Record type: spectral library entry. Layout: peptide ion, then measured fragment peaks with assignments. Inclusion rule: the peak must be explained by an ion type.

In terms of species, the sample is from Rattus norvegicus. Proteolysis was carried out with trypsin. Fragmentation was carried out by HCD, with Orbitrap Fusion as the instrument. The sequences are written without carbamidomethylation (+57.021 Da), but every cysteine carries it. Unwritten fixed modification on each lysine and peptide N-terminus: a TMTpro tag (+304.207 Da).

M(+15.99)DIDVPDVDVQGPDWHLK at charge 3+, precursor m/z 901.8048
159.092 14 immonium W
305.214 26 cleaved tag
312.155 17 int. DVP
351.235 19 y3^2
427.182 53 int. DVPD
451.320 100 y1
503.278 19 b2-CH4SO
550.315 15 y6^2
564.404 64 y2
567.276 16 b2
578.825 17 y7^2
701.463 37 y3
731.389 49 b4-CH4SO
795.387 47 b4
830.458 40 b5-CH4SO
887.541 13 y4
894.455 40 b5
1156.643 17 y7
Posterior probability: 99%